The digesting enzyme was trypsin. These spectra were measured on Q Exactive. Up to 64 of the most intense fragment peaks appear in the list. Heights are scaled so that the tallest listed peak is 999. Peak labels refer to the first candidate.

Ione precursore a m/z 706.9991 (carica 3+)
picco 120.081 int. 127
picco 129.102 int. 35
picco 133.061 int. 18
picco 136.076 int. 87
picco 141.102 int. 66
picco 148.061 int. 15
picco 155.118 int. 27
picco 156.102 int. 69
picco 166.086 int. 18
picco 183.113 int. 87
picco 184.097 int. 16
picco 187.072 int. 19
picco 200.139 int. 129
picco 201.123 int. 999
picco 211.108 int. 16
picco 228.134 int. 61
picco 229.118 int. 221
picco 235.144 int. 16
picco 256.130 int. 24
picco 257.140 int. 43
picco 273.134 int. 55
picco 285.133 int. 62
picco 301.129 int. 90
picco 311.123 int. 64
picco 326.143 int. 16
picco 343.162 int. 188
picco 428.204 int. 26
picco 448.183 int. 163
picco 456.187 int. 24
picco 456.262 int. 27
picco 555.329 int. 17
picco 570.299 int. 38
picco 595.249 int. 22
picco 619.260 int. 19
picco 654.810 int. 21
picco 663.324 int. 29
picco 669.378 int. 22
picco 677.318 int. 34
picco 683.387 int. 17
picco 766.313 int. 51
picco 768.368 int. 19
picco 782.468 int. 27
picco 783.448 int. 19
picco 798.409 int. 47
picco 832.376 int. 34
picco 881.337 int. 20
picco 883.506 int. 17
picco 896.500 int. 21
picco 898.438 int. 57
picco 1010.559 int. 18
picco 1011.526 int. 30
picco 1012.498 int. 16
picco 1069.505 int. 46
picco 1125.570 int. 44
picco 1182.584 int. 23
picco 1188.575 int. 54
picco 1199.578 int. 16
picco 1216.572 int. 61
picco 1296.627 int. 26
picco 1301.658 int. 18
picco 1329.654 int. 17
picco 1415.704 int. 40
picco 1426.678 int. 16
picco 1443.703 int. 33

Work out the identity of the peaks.
148.061 y1; 311.123 y2; 448.183 y3; 595.249 y4; 766.313 y6; 881.337 y7; 832.376 y14^2+; 229.118 b2; 343.162 b3; 798.409 b7; 1010.559 b9; 211.108 b2-H2O; 201.123 a2; 187.072 internal GE; 200.139 internal IN-CO; 228.134 internal IN; 257.140 internal FH-CO; 273.134 internal HY-CO; 285.133 internal FH; 301.129 internal HY; 120.081 Imm-F; 136.076 Imm-Y

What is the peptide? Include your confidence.
- DINLGERIVNNDGNFHYE, probability 0.99

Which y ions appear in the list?
y1, y2, y3, y4, y6, y7 and y14.